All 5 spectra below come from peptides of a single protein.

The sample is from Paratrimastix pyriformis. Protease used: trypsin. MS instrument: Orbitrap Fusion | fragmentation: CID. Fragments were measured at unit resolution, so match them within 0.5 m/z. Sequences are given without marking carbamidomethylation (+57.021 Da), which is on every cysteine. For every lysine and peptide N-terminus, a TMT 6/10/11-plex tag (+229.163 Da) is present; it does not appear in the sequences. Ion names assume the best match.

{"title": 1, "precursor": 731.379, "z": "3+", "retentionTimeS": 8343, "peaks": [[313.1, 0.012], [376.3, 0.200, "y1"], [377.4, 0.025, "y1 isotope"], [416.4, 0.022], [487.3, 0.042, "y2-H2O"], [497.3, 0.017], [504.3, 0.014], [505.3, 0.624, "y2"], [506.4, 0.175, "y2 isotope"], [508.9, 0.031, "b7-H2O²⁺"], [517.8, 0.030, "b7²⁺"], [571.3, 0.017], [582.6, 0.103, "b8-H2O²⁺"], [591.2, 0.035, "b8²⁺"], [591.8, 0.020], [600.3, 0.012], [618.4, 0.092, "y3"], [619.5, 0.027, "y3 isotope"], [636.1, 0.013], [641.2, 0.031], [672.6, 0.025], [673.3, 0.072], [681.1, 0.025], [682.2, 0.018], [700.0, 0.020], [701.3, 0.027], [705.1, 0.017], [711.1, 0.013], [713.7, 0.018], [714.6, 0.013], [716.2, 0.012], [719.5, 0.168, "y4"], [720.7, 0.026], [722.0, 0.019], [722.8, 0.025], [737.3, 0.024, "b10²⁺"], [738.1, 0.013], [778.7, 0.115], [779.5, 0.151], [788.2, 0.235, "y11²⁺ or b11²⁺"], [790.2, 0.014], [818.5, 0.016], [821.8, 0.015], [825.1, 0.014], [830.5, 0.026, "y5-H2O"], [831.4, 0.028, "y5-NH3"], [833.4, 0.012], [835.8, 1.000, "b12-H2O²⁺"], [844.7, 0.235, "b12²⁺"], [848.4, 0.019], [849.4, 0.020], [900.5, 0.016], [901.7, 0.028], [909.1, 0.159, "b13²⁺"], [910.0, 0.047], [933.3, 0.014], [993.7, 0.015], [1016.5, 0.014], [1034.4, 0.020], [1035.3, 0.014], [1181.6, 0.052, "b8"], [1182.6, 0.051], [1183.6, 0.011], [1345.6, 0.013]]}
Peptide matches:
* CEVSLDTFYETLEK (near certain)

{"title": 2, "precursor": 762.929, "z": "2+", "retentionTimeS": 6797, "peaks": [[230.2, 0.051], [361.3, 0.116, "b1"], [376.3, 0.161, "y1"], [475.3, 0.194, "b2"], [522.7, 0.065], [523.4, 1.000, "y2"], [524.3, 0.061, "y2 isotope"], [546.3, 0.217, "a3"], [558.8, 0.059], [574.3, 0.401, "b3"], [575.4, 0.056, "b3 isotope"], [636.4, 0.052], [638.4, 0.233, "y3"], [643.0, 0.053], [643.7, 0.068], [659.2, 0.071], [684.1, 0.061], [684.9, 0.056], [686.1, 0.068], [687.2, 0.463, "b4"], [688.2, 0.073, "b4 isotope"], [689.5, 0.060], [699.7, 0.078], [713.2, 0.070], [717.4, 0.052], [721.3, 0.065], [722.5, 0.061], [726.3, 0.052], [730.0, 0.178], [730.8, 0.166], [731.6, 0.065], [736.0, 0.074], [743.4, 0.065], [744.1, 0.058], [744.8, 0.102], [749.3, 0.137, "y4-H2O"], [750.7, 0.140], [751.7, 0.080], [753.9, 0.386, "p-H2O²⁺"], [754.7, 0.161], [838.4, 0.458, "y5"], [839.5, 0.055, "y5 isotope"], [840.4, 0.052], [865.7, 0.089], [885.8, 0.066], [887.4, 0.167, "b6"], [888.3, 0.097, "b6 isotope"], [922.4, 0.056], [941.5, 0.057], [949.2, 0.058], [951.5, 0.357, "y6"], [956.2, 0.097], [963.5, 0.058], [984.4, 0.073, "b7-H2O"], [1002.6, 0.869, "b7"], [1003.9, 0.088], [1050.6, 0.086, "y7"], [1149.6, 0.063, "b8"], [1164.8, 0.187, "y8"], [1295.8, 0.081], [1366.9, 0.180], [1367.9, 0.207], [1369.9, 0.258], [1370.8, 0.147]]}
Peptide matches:
* MNVLAEDFK (near certain)

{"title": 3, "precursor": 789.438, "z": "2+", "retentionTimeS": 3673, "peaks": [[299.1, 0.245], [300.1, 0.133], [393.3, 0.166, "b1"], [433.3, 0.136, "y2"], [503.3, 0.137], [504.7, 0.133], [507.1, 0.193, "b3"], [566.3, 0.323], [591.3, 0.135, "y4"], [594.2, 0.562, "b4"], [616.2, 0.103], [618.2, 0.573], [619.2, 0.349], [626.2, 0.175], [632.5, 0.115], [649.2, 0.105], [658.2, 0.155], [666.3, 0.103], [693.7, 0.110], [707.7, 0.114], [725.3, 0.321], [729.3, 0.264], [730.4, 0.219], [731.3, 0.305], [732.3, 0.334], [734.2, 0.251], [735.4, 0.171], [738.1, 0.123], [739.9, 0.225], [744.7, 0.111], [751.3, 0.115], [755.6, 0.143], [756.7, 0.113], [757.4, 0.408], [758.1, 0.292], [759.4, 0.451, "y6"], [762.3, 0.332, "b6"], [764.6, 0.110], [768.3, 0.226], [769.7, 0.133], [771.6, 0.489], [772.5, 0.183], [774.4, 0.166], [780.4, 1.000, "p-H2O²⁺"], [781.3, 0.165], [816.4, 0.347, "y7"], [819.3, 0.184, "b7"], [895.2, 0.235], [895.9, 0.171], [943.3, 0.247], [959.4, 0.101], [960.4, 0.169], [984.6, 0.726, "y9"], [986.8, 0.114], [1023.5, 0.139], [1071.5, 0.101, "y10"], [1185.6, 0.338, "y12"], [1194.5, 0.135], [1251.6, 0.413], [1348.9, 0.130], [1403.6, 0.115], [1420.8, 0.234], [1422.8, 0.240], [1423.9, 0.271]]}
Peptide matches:
* YGGSPAGPAGTGK (near certain)

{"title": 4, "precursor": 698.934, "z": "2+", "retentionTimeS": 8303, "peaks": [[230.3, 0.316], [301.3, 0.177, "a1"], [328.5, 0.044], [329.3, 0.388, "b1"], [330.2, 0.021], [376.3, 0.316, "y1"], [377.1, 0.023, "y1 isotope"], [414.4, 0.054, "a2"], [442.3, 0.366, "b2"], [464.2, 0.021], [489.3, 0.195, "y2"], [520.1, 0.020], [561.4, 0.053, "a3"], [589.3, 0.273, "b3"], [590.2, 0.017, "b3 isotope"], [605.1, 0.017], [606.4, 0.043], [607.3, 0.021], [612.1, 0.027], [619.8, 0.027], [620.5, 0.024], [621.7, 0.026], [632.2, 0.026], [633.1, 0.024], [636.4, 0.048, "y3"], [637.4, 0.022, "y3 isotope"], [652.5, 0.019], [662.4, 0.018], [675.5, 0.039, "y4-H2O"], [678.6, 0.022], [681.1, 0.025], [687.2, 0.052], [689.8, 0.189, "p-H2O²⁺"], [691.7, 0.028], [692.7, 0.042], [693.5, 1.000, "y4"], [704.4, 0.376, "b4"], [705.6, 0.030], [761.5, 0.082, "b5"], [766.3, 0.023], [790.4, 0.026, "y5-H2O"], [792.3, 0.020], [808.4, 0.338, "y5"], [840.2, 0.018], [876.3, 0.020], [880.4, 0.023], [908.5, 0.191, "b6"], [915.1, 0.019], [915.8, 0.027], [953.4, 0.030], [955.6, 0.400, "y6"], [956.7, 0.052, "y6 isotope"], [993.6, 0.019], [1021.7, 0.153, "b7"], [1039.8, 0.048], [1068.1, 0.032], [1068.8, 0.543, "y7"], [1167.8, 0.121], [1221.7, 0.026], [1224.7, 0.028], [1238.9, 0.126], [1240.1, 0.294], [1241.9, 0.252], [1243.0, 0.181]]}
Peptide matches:
* VLFDGFLK (near certain)

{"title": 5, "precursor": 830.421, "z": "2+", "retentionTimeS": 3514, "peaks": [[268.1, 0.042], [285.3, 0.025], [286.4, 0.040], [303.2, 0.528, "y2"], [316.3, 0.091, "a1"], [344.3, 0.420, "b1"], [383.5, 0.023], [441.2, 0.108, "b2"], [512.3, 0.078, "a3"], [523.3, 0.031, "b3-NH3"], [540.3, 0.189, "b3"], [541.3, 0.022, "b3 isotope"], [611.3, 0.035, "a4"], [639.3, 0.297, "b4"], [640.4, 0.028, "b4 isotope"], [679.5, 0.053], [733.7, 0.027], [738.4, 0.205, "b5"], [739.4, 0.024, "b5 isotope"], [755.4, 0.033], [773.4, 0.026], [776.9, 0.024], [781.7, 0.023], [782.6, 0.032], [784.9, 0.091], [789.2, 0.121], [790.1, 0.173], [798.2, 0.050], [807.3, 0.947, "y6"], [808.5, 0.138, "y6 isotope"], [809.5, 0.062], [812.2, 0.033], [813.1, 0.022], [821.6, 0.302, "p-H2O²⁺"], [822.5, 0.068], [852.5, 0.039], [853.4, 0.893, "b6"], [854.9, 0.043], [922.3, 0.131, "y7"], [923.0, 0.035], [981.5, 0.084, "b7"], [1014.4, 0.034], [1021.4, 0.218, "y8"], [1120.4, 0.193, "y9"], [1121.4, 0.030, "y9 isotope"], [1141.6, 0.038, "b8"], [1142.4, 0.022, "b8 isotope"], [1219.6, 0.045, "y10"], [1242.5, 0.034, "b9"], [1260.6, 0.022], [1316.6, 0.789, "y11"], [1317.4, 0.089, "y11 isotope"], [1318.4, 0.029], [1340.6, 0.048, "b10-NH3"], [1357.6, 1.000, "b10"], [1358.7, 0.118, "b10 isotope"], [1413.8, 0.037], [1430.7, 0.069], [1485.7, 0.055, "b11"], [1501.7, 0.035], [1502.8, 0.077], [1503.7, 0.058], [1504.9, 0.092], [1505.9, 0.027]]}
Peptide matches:
* NPVVVDQCTDQR (near certain)

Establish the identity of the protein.
Dynein-1-alpha heavy chain (PAPYR_6141, A0ABQ8UIC2).